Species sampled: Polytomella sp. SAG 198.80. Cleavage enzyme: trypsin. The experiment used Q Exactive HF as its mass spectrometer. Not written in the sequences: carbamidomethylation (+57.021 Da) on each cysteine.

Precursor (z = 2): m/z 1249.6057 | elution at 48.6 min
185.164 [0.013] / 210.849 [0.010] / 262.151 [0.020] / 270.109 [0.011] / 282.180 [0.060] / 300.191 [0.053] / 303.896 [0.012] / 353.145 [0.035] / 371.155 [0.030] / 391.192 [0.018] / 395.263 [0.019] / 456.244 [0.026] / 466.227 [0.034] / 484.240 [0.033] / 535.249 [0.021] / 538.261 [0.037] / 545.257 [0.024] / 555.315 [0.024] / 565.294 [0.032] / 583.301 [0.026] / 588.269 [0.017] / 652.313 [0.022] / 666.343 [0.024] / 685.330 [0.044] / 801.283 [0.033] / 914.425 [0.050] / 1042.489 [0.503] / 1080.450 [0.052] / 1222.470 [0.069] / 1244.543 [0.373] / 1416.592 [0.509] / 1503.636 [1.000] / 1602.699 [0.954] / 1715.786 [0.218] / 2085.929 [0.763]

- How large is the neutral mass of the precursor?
  With 1.00728 as the proton mass, (m/z − 1.00728) × 2 = 2497.197 Da.

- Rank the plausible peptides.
  VLSLPDGTIVSGDSDGATQFFESR (very high)

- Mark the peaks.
  1503.636 y14
1602.699 y15
2085.929 y20
1416.592 y13
1042.489 y9
1244.543 y11
1715.786 y16
282.180 b3-H2O
300.191 b3
914.425 y7
685.330 y5
538.261 y4
484.240 internal PDGTI
371.155 internal PDGT
262.151 y2
395.263 b4-H2O
391.192 y3
185.164 a2
270.109 internal PDG

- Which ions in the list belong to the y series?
  y2, y3, y4, y5, y7, y9, y11, y13, y14, y15, y16 and y20.

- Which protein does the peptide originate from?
  Anaphase-promoting complex subunit 4 WD40 domain-containing protein (PPAR00522_LOCUS15763, A0A7S0V7D4, Polytomella parva), residues 235 to 258.

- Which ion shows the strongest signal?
  m/z 1503.636 corresponds to y14, i.e. the last 14 residues (SGDSDGATQFFESR), charge 1+.

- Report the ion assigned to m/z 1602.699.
  The signal at m/z 1602.699 corresponds to y15, namely the last 15 residues (VSGDSDGATQFFESR), charge 1+.